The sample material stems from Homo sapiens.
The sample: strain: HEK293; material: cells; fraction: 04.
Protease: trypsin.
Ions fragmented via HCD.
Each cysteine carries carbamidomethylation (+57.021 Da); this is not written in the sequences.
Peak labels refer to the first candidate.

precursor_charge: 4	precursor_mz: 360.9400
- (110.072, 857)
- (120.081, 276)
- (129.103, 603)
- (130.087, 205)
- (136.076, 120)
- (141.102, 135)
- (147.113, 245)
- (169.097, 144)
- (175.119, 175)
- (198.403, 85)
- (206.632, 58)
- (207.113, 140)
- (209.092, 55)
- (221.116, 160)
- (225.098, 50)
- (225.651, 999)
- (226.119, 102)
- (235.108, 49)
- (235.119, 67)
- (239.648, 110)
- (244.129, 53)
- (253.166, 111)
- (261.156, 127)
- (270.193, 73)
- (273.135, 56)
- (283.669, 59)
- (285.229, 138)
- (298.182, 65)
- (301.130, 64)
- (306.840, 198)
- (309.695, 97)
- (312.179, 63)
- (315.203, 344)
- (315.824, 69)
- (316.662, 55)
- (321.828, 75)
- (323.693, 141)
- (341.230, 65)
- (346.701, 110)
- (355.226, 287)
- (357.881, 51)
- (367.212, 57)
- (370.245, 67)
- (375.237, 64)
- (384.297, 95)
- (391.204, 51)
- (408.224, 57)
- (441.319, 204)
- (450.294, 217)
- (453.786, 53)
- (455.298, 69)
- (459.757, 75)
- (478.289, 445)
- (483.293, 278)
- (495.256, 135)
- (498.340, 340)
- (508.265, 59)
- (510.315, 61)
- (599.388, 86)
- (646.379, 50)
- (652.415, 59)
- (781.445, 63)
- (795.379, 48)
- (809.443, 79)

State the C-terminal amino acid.
That is lysine (K).

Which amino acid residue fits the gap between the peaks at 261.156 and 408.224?
Spacing 147.068 -> phenylalanine (F), residue mass 147.068.

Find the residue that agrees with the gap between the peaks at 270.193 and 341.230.
It works out to 71.037, which fits alanine (A) (residue mass 71.037).

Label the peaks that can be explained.
147.113 (y1); 261.156 (y2); 408.224 (y3); 495.256 (y4); 316.662 (y5(2+)); 795.379 (y6); 321.828 (y8(3+)); 270.193 (b2); 341.230 (b3); 478.289 (b4); 239.648 (b4(2+)); 646.379 (b6); 323.693 (b6(2+)); 809.443 (b7); 129.103 (y1-H2O); 130.087 (y1-NH3); 244.129 (y2-NH3); 253.166 (b2-NH3); 508.265 (b9-H2O(2+)); 450.294 (a4); 781.445 (a7); 110.072 (immonium H); 120.081 (immonium F); 136.076 (immonium Y)

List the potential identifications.
LRAHPAYHSFNK
Match confidence: very likely

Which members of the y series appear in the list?
y1, y2, y3, y4, y5, y6 and y8.